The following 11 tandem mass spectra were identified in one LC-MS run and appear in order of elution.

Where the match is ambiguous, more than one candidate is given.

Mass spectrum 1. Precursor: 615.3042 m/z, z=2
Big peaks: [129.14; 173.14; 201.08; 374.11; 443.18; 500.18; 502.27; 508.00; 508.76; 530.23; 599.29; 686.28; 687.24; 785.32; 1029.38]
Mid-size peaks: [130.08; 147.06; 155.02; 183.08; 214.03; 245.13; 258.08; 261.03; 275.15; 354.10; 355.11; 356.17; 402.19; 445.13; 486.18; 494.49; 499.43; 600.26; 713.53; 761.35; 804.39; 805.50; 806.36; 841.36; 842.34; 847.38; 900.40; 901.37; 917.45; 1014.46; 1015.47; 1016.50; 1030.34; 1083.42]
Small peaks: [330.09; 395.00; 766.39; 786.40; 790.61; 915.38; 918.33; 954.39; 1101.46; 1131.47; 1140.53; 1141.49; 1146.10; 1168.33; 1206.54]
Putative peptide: AEEDVSVGPAQK
Match confidence: 0.99
Other possibilities: -
Bonds covered: 9 of 11
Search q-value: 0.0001
From protein: Coatomer subunit beta (copb1.L, Q6GNR5)
Residues: 502-513
Assignments:
- 147.06: y(1)
- 275.15: y(2)
- 443.18: y(4)
- 500.18: y(5)
- 599.29: y(6)
- 686.28: y(7)
- 785.32: y(8)
- 900.40: y(9)
- 1029.38: y(10)
- 201.08: b(2)
- 330.09: b(3)
- 445.13: b(4)
- 1083.42: b(11)
- 258.08: y(2)-NH3
- 1140.53: y(11)-H2O
- 183.08: b(2)-H2O
- 173.14: a(2)
- 600.26: y(6) 13C
- 687.24: y(7) 13C
- 786.40: y(8) 13C
- 1030.34: y(10) 13C

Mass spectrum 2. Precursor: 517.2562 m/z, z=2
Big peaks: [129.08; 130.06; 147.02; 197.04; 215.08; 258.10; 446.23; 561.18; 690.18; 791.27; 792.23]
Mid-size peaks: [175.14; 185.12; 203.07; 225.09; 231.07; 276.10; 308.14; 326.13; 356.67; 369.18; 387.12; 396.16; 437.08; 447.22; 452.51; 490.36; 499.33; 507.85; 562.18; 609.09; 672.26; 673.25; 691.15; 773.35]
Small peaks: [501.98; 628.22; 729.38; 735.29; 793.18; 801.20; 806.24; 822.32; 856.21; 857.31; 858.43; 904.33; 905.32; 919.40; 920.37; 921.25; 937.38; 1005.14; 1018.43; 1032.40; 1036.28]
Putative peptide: ELTEDGLEK
Match confidence: 0.99
Other possibilities: -
Bonds covered: 7 of 8
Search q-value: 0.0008
Assignments:
- 147.02: y(1)
- 276.10: y(2)
- 446.23: y(4)
- 561.18: y(5)
- 690.18: y(6)
- 791.27: y(7)
- 396.16: y(7)++
- 904.33: y(8)
- 129.08: y(1)-H2O
- 258.10: y(2)-H2O
- 672.26: y(6)-H2O
- 773.35: y(7)-H2O
- 387.12: y(7)-H2O++
- 225.09: b(2)-H2O
- 326.13: b(3)-H2O
- 215.08: a(2)
- 447.22: y(4) 13C
- 562.18: y(5) 13C
- 691.15: y(6) 13C
- 792.23: y(7) 13C
- 905.32: y(8) 13C

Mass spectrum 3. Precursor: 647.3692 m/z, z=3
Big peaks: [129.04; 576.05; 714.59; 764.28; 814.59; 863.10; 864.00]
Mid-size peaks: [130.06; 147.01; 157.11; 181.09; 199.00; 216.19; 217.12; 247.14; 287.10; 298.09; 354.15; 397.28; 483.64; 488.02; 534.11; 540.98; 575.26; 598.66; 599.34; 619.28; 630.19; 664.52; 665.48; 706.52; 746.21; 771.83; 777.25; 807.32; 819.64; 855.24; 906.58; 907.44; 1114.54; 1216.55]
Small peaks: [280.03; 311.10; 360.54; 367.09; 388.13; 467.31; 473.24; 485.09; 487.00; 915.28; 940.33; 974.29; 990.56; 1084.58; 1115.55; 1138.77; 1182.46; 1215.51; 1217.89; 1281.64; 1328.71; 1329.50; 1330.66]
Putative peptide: KSPTVVITAQAVRNDNVK
Match confidence: 0.99
Other possibilities: -
Bonds covered: 10 of 17
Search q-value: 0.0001
Assignments:
- 147.01: y(1)
- 915.28: y(8)
- 1114.54: y(10)
- 1215.51: y(11)
- 1328.71: y(12)
- 714.59: y(13)++
- 764.28: y(14)++
- 814.59: y(15)++
- 863.10: y(16)++
- 576.05: y(16)+++
- 906.58: y(17)++
- 216.19: b(2)
- 157.11: b(3)++
- 129.04: y(1)-H2O
- 397.28: b(4)-NH3
- 1115.55: y(10) 13C

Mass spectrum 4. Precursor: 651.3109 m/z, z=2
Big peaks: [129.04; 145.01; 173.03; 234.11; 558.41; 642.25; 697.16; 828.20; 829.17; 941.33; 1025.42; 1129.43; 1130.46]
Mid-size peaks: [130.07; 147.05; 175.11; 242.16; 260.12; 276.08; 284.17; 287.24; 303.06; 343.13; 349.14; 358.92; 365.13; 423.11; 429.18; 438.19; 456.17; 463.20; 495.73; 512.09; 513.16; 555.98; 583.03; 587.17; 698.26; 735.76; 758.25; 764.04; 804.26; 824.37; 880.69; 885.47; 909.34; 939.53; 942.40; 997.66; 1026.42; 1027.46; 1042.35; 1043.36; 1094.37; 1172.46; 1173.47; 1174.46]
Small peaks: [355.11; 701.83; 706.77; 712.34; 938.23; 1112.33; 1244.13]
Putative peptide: TASTLMNAYSSR
Match confidence: 0.99
Other possibilities: -
Bonds covered: 9 of 11
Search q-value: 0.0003
Assignments:
- 175.11: y(1)
- 349.14: y(3)
- 512.09: y(4)
- 583.03: y(5)
- 697.16: y(6)
- 828.20: y(7)
- 941.33: y(8)
- 1042.35: y(9)
- 1129.43: y(10)
- 173.03: b(2)
- 260.12: b(3)
- 1112.33: y(10)-NH3
- 242.16: b(3)-H2O
- 343.13: b(4)-H2O
- 456.17: b(5)-H2O
- 587.17: b(6)-H2O
- 145.01: a(2)
- 642.25: parent-H2O++
- 698.26: y(6) 13C
- 829.17: y(7) 13C
- 942.40: y(8) 13C
- 1043.36: y(9) 13C
- 1130.46: y(10) 13C

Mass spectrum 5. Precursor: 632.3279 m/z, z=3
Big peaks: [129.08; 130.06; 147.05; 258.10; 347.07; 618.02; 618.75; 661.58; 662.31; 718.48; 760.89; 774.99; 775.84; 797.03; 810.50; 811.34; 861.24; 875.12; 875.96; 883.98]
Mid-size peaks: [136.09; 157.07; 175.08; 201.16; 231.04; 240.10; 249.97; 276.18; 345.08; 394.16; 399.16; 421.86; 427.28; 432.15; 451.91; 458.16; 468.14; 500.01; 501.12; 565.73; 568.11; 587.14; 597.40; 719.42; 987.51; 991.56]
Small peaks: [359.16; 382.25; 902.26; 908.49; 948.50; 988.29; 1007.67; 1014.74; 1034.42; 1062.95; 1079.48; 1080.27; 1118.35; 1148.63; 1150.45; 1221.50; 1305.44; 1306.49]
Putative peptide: RLTEMRDQYELLAEK
Match confidence: 0.99
Other possibilities: -
Bonds covered: 9 of 14
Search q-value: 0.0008
Assignments:
- 147.05: y(1)
- 276.18: y(2)
- 347.07: y(3)
- 500.01: b(4)
- 394.16: b(6)++
- 902.26: b(7)
- 451.91: b(7)++
- 597.40: b(9)++
- 662.31: b(10)++
- 718.48: b(11)++
- 774.99: b(12)++
- 810.50: b(13)++
- 875.12: b(14)++
- 1305.44: b(10)-NH3
- 129.08: a(1) or y(1)-H2O
- 136.09: Y immonium

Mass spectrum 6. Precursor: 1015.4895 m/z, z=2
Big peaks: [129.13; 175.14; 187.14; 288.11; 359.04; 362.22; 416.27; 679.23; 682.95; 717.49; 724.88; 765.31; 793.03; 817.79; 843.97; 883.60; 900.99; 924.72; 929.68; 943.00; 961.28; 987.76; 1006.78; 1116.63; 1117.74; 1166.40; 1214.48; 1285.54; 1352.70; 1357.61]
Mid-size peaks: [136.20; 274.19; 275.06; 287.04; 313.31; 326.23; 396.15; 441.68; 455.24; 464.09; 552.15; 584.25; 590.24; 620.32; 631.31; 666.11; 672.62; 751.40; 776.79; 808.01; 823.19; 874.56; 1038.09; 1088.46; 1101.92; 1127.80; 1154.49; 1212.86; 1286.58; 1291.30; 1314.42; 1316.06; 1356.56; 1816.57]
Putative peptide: TIEDSQAAYQDAFDISKK
Match confidence: 0.90
Other possibilities: -
Bonds covered: 7 of 17
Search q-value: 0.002
From protein: 14-3-3 domain-containing protein (ywhaq.L, A0A974CWM6)
Residues: 141-158
Assignments:
- 275.06: y(2)
- 362.22: y(3)
- 590.24: y(5)
- 1214.48: y(10)
- 1285.54: y(11)
- 1356.56: y(12)
- 679.23: y(12)++
- 843.97: y(15)++
- 129.13: y(1)-H2O
- 326.23: b(3)-H2O
- 187.14: a(2)
- 1006.78: parent-H2O++
- 136.20: Y immonium
- 1286.58: y(11) 13C

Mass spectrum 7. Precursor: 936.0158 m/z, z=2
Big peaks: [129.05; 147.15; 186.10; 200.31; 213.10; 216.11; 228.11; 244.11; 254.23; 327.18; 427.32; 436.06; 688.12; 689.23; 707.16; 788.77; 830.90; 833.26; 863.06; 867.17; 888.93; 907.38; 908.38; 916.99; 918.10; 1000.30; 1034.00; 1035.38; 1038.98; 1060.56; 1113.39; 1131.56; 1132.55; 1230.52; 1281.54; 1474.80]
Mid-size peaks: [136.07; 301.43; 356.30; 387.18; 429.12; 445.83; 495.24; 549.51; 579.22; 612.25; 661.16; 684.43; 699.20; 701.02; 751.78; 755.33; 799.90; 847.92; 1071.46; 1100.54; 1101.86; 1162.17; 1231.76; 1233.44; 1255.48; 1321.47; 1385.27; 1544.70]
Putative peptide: VLNANEVANLTASQTVVK
Match confidence: 0.99
Other possibilities: -
Bonds covered: 8 of 17
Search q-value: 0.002
From protein: Chromodomain-helicase-DNA-binding protein 8 (chd8.L, A0A8J0V5F4)
Residues: 365-382
Assignments:
- 147.15: y(1)
- 661.16: y(6)
- 833.26: y(8)
- 1060.56: y(10)
- 1131.56: y(11)
- 1230.52: y(12)
- 1544.70: y(15)
- 213.10: b(2)
- 327.18: b(3)
- 129.05: y(1)-H2O
- 228.11: y(2)-H2O
- 429.12: y(4)-NH3
- 495.24: b(5)-NH3
- 1132.55: y(11) 13C

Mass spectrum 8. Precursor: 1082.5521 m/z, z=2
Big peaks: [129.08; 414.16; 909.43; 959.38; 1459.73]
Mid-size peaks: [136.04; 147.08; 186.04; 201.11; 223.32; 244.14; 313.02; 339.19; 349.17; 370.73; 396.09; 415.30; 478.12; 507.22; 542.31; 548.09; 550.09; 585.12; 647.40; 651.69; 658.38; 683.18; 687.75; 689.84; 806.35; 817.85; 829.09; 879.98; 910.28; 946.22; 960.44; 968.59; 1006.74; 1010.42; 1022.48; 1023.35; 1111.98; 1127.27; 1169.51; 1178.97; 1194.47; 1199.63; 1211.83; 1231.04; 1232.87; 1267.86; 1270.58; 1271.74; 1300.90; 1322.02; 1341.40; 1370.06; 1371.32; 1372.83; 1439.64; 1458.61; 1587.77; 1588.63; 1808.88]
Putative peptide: EVQGYESTTFLGYFKPGIK
Match confidence: 0.99
Other possibilities: -
Bonds covered: 10 of 18
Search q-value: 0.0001
Assignments:
- 147.08: y(1)
- 414.16: y(4)
- 542.31: y(5)
- 909.43: y(8)
- 1022.48: y(9)
- 1169.51: y(10)
- 1270.58: y(11)
- 1458.61: y(13)
- 1587.77: y(14)
- 968.59: y(17)++
- 129.08: y(1)-H2O
- 959.38: y(17)-H2O++
- 339.19: b(3)-H2O
- 396.09: b(4)-H2O
- 201.11: a(2)
- 136.04: Y immonium
- 415.30: y(4) 13C
- 910.28: y(8) 13C
- 1271.74: y(11) 13C
- 1588.63: y(14) 13C

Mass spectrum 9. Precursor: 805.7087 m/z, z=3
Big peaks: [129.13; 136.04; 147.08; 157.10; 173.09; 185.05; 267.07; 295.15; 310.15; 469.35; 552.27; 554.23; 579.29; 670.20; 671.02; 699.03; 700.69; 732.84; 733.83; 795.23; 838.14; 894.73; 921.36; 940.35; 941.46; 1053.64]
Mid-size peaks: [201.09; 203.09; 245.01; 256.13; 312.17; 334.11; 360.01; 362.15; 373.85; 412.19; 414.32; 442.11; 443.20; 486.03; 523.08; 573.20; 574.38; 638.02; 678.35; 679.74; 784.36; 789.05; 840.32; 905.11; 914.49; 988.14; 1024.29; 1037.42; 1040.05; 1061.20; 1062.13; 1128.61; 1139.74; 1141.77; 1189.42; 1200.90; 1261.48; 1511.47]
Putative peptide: M[+15.9949]FFDALYDEDVIKEEPFYK
Match confidence: 0.99
Other possibilities: -
Bonds covered: 10 of 18
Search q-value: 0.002
Assignments:
- 147.08: y(1)
- 310.15: y(2)
- 554.23: y(4)
- 940.35: y(7)
- 699.03: y(11)++
- 1511.47: y(12)
- 838.14: y(13)++
- 894.73: y(14)++
- 1061.20: y(17)++
- 295.15: b(2)
- 442.11: b(3)
- 129.13: y(1)-H2O
- 267.07: a(2)
- 1053.64: y(8) or b(17)++
- 136.04: Y immonium
- 941.46: y(7) 13C

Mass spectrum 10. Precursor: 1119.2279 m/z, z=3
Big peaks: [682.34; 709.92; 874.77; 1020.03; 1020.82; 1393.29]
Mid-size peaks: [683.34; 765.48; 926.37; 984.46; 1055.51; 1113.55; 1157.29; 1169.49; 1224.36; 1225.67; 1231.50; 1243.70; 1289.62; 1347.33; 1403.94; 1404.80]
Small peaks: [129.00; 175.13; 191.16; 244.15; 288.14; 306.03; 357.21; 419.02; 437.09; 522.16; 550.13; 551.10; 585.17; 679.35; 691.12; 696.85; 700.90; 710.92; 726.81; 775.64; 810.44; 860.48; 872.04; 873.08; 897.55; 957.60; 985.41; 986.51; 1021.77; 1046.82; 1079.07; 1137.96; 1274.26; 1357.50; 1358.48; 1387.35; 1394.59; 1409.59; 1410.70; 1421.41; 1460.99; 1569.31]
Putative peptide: AFSMIIDKLEEDISSSMTNSTASSKPPVTLR
Match confidence: 0.99
Other possibilities: -
Bonds covered: 18 of 30
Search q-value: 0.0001
Assignments:
- 175.13: y(1)
- 585.17: y(5)
- 682.34: y(6)
- 810.44: y(7)
- 897.55: y(8)
- 984.46: y(9)
- 1055.51: y(10)
- 1243.70: y(12)
- 1357.50: y(13)
- 679.35: y(13)++
- 926.37: y(18)++
- 1169.49: y(22)++
- 1289.62: y(24)++
- 1347.33: y(25)++
- 1403.94: y(26)++
- 1569.31: y(29)++
- 306.03: b(3)
- 437.09: b(4)
- 550.13: b(5)
- 696.85: b(12)++
- 1394.59: y(26)-H2O++
- 419.02: b(4)-H2O
- 874.77: b(16)-H2O++
- 191.16: a(2)
- 522.16: a(5)
- 1225.67: y(23)++ or y(12)-H2O
- 1113.55: parent-H2O+++
- 683.34: y(6) 13C
- 985.41: y(9) 13C

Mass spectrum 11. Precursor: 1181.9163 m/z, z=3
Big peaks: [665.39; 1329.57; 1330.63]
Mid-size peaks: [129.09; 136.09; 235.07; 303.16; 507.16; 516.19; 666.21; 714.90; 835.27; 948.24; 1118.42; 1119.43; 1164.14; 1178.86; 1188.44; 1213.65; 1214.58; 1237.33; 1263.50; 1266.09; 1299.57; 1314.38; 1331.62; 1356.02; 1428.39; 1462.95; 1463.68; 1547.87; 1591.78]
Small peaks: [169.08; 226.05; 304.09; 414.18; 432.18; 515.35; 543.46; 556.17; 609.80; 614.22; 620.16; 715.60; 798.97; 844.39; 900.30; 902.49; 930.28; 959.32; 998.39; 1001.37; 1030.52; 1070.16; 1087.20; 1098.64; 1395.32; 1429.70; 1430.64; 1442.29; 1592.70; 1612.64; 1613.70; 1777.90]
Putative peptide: M[+15.9949]SSQGISQIAVVMGSCTAGGAYVPAMADESIIVRK
Match confidence: 0.99
Other possibilities: -
Bonds covered: 20 of 34
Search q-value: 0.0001
Assignments:
- 303.16: y(2)
- 515.35: y(4)
- 715.60: y(6)
- 844.39: y(7)
- 959.32: y(8)
- 1030.52: y(9)
- 1329.57: y(12)
- 665.39: y(12)++
- 714.90: y(13)++
- 1591.78: y(14)
- 1070.16: y(21)++
- 1098.64: y(22)++
- 1164.14: y(23)++
- 1213.65: y(24)++
- 1263.50: y(25)++
- 1462.95: y(29)++
- 1547.87: y(31)++
- 235.07: b(2)
- 507.16: b(5)
- 620.16: b(6)
- 835.27: b(8)
- 948.24: b(9)
- 1118.42: b(11)
- 129.09: y(1)-H2O
- 1214.58: y(11)-H2O
- 432.18: b(4)-H2O
- 930.28: b(9)-H2O
- 1001.37: b(10)-H2O
- 136.09: Y immonium
- 1330.63: y(12) 13C
- 1592.70: y(14) 13C

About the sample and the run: The biological source of the sample is Xenopus laevis. Experimental condition: material: egg extract; extract: biotinylated H3.3 N-terminal tail peptide pull-down, streptavidin beads. The proteins underwent trypsin digestion. Instrument: Orbitrap Fusion (fragmentation by HCD). Low-resolution MS/MS; allow 0.5 m/z on fragment masses.